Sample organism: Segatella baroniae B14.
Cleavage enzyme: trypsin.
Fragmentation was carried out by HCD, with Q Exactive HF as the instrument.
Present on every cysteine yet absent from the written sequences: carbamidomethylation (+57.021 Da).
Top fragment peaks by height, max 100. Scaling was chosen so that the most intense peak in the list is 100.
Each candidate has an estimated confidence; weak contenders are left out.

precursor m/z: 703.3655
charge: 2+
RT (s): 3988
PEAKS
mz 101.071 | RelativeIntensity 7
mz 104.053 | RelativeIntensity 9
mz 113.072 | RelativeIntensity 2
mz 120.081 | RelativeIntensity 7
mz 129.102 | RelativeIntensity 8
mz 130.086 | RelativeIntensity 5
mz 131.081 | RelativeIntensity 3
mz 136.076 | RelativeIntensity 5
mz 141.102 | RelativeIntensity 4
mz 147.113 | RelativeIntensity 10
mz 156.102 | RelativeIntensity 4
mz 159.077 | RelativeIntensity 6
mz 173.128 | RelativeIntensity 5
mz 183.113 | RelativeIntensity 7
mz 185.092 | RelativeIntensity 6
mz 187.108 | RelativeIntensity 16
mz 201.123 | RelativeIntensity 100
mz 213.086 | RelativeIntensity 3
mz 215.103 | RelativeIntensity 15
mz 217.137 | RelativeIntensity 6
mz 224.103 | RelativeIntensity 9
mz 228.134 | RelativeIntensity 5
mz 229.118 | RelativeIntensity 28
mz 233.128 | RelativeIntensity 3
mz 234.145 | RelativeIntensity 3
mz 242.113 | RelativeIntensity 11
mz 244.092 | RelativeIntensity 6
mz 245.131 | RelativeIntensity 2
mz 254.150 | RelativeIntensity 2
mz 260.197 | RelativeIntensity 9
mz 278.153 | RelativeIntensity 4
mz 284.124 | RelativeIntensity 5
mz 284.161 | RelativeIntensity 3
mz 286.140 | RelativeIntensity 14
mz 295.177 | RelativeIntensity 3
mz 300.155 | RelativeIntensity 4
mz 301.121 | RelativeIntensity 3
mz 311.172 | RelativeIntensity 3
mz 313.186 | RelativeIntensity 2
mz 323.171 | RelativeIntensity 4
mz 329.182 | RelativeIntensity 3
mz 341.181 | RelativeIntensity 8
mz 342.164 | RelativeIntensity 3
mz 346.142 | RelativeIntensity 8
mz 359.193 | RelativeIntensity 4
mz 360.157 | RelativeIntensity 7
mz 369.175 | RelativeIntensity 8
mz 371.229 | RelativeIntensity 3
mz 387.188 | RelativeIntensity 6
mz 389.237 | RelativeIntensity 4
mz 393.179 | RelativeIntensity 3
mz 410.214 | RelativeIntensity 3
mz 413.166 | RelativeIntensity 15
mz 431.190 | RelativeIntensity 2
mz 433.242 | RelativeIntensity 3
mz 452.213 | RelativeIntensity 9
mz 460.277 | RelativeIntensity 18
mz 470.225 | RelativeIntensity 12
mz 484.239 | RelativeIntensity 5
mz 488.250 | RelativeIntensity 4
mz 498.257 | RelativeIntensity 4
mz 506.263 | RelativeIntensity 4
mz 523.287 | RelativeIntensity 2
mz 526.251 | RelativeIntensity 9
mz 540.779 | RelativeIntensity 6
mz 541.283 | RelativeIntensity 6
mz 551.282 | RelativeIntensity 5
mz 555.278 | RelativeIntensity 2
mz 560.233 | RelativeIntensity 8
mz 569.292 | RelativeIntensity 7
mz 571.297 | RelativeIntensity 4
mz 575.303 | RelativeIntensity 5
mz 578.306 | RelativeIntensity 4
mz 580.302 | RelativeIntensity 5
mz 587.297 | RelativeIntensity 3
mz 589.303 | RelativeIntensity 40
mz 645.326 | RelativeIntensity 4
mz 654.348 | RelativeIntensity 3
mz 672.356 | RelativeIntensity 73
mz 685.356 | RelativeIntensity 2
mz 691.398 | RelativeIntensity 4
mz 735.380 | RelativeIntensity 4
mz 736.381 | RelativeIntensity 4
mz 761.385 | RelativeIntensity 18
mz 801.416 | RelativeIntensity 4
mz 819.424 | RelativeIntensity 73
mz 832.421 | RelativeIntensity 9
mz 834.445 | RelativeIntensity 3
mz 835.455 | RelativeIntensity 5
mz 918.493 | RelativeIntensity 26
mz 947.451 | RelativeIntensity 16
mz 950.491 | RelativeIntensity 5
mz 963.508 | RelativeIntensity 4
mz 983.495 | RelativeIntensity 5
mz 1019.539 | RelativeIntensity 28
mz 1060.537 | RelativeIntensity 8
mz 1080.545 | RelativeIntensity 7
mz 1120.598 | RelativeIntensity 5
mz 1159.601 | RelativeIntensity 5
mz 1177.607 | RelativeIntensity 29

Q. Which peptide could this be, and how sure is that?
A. DIGTTVFPDAELK (very high)

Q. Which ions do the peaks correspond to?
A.
- imm. F, 120.08
- y1-H2O, 129.10
- y1-NH3, 130.09
- internal GT-CO, 131.08
- y1, 147.11
- internal GT, 159.08
- internal PD-CO, 185.09
- a2, 201.12
- internal PD, 213.09
- b2, 229.12
- y2, 260.20
- internal PDA, 284.12
- b3, 286.14
- a4, 359.19
- internal FPD, 360.16
- b4-H2O, 369.18
- y3-H2O, 371.23
- b4, 387.19
- y3, 389.24
- y7 2+, 410.21
- internal PDAE, 413.17
- internal FPDA, 431.19
- y4, 460.28
- b5-H2O, 470.23
- internal PDAEL, 526.25
- b6-H2O, 569.29
- y5, 575.30
- y11-H2O 2+, 580.30
- b6, 587.30
- y11 2+, 589.30
- y6-H2O, 654.35
- y6, 672.36
- y7-H2O, 801.42
- y7, 819.42
- y8, 918.49
- y9, 1019.54
- y11-H2O, 1159.60
- y11, 1177.61
Probable co-eluting peptide: DVMLDAPSALDMK (2+), giving b2 215.10, y2 278.15, b3 346.14, y3 393.18, y4 506.26, y7 761.39, y8 832.42, y9 947.45, y10 1060.54